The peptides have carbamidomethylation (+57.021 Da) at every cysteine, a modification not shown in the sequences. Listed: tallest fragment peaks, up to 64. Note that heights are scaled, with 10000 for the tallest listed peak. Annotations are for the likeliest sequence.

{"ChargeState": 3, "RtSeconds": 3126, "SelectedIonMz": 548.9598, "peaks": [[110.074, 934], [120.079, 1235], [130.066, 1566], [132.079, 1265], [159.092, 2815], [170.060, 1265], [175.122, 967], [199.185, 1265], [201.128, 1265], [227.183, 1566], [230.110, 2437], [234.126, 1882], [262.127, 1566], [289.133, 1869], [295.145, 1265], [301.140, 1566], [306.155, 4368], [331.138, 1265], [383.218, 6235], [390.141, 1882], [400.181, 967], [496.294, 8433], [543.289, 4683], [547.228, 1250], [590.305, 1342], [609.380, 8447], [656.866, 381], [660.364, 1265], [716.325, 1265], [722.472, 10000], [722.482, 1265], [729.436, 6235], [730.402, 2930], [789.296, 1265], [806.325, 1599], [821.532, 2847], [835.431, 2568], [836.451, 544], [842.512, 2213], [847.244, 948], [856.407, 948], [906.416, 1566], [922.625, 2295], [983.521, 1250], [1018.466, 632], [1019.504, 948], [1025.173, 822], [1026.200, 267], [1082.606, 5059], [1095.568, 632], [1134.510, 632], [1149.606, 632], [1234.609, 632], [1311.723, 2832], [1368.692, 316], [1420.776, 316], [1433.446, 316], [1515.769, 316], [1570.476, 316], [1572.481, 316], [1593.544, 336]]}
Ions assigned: imm. H = 110.074 | imm. F = 120.079 | imm. W = 159.092 | y1 = 175.122 | a2 = 306.155 | y3 = 383.218 | int. TQC = 390.141 | y4 = 496.294 | precursor-17(3+) = 543.289 | y5 = 609.380 | y6 = 722.472 | b6-18 = 806.325 | y7 = 821.532 | b8-18 = 1018.466 | y9 = 1082.606 | y11 = 1311.723
Candidate: WFTQCTVLLIAHR
Confidence in the match: very strong
Also possible: nothing close
Mods: only the fixed ones
Error: -1.8 ppm
Neutral mass: 1643.858 Da

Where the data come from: Protease: trypsin.